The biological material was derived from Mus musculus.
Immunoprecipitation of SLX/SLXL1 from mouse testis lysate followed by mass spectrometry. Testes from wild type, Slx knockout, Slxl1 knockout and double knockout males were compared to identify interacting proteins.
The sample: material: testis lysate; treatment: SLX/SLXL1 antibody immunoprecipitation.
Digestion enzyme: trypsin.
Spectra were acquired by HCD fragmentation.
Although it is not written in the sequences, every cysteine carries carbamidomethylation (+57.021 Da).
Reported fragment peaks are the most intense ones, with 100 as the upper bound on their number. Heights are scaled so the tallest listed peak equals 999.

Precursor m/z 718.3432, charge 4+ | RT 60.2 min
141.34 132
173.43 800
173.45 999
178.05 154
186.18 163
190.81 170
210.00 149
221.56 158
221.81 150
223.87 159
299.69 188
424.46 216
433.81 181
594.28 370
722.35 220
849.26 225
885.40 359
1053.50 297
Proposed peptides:
* HPGDAPVLNHPSPPGSQEPAYQGSTSSR	possible
Neutral mass: 2869.344 Da
Fragment matches: y(6) (594.28) | y(7) (722.35) | y(8) (885.40) | y(10) (1053.50)